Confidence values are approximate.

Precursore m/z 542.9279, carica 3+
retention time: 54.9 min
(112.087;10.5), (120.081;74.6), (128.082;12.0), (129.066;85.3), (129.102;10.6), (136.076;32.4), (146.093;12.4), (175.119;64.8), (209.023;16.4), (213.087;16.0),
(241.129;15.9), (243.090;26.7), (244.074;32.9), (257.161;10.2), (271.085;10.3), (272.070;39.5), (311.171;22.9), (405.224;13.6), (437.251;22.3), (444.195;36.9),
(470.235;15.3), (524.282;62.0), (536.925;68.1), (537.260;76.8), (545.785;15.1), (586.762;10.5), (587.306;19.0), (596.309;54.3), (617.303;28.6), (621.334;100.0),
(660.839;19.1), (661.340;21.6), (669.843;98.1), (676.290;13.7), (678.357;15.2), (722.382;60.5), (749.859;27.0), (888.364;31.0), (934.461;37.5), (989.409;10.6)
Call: QC[+57.0215]FTRPDTPSYVR (high, 99%)
Molecular formula: C70H107N21O22S
Bond coverage: 10 of 12
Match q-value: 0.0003
Explained peaks:
(112.087;10.5) Imm-R-NH3, (120.081;74.6) Imm-F, (128.082;12.0) ?, (129.066;85.3) ?, (129.102;10.6) ?, (136.076;32.4) Imm-Y, (146.093;12.4) ?, (175.119;64.8) y1, (209.023;16.4) ?, (213.087;16.0) int(PD),
(241.129;15.9) ?, (243.090;26.7) ?, (244.074;32.9) ?, (257.161;10.2) y2-NH3, (271.085;10.3) b2-H2O, (272.070;39.5) b2-NH3, (311.171;22.9) y5²⁺, (405.224;13.6) int(FTR), (437.251;22.3) y3, (444.195;36.9) b7-H2O²⁺,
(470.235;15.3) int(TRPD), (524.282;62.0) y4, (536.925;68.1) parent-H2O³⁺, (537.260;76.8) parent-H2O³⁺ iso1, (545.785;15.1) y9²⁺, (586.762;10.5) b10-H2O²⁺, (587.306;19.0) y10-H2O²⁺, (596.309;54.3) y10²⁺, (617.303;28.6) ?, (621.334;100.0) y5,
(660.839;19.1) y11-H2O²⁺, (661.340;21.6) y11-H2O²⁺ iso1, (669.843;98.1) y11²⁺, (676.290;13.7) b5-NH3, (678.357;15.2) ?, (722.382;60.5) y6, (749.859;27.0) y12²⁺, (888.364;31.0) b7-NH3, (934.461;37.5) y8, (989.409;10.6) b8-NH3

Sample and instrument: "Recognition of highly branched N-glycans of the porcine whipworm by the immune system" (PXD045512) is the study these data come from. organism=Trichuris suis. Protease used: trypsin. MS instrument: Q Exactive.